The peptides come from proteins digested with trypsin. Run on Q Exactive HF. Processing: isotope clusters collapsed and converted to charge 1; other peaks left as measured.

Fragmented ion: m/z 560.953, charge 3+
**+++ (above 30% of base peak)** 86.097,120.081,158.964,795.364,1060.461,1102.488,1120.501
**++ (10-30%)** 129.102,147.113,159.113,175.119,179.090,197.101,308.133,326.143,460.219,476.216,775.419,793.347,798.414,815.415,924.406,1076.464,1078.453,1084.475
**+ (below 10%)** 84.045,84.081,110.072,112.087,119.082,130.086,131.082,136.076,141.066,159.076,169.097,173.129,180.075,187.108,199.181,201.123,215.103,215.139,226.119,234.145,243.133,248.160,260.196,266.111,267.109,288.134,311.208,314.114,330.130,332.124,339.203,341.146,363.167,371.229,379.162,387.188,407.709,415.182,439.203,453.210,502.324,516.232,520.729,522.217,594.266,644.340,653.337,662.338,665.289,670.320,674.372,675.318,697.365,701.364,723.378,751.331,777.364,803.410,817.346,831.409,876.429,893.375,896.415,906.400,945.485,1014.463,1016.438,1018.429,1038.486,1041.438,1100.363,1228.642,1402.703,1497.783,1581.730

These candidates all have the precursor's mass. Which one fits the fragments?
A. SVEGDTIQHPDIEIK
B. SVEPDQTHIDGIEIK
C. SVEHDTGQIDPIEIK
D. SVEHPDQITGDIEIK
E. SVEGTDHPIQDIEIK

Answer: D
Ion matches (b and y): 4 for A, 5 for B, 6 for C, 10 for D and 4 for E.

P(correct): 99%
Fragment ions:
- imm(L/I), 86.097
- a2, 159.113
- y1, 147.113
- b7, 793.347
- y1-18, 129.102
- y7, 775.419
- y6, 674.372
- b2, 187.108
- imm(K-17), 84.081
- y1-17, 130.086
- imm(H), 110.072
- y2, 260.196
- b4, 453.210
- imm(E-18), 84.045
- b2-18, 169.097
- y3-18, 371.229
- b6, 665.289
- y11, 1228.642
- y4, 502.324